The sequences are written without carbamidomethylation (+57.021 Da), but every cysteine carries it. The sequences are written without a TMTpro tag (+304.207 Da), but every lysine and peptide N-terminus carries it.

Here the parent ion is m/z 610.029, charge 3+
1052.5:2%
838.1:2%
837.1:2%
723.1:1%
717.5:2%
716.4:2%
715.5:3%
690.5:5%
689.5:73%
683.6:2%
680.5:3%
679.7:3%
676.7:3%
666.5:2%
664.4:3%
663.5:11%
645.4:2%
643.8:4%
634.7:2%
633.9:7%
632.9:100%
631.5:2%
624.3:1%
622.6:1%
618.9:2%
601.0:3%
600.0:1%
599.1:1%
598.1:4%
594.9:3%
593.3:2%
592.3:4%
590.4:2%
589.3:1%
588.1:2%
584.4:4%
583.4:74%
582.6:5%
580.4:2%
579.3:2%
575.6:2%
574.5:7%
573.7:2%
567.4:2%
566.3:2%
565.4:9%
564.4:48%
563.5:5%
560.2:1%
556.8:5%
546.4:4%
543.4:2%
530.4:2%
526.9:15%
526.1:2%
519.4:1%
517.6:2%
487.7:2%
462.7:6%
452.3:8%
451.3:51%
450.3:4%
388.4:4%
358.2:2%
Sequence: TIM[Oxidation]EEQLVLK
Confidence: near certain
Chemical formula: C69[13C]14H144N14[15N]4O24S | Calculated mass: 1827.0673 Da | Matched intensity: 76% | Cleavages seen: 5 of 9 | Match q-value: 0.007 | Taxon: Homo sapiens | Measured neutral mass: 1827.065 Da | Residues the ladder does not order: T1-E5
Annotation:
1052.5:2% = b6+
838.1:2% = none
837.1:2% = none
723.1:1% = none
717.5:2% = none
716.4:2% = none
715.5:3% = none
690.5:5% = none
689.5:73% = b9++
683.6:2% = none
680.5:3% = none
679.7:3% = none
676.7:3% = none
666.5:2% = none
664.4:3% = y3+ M+1
663.5:11% = y3+
645.4:2% = none
643.8:4% = none
634.7:2% = none
633.9:7% = none
632.9:100% = b8++
631.5:2% = none
624.3:1% = none
622.6:1% = none
618.9:2% = none
601.0:3% = none
600.0:1% = none
599.1:1% = none
598.1:4% = none
594.9:3% = none
593.3:2% = none
592.3:4% = none
590.4:2% = none
589.3:1% = none
588.1:2% = none
584.4:4% = none
583.4:74% = b7++
582.6:5% = none
580.4:2% = none
579.3:2% = none
575.6:2% = none
574.5:7% = none
573.7:2% = none
567.4:2% = none
566.3:2% = none
565.4:9% = y2+ M+1
564.4:48% = y2+
563.5:5% = none
560.2:1% = none
556.8:5% = none
546.4:4% = y2-H2O+
543.4:2% = none
530.4:2% = none
526.9:15% = b6++
526.1:2% = none
519.4:1% = none
517.6:2% = none
487.7:2% = none
462.7:6% = b5++
452.3:8% = y1+ M+1
451.3:51% = y1+
450.3:4% = none
388.4:4% = none
358.2:2% = none

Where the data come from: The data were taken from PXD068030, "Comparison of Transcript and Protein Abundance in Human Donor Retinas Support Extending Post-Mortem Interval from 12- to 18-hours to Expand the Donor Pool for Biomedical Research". The material is from Homo sapiens. Conditions of this sample: material: retina (macular punch inferior to fovea); mixed in multiplex: post-mortem interval 12 h and 18 h, 7 donors; fraction: high pH fraction 26% acetonitrile. Proteins were digested with trypsin. MS/MS on Orbitrap Eclipse, fragmentation by CID. The fragment scans are low resolution (about ±0.5 m/z).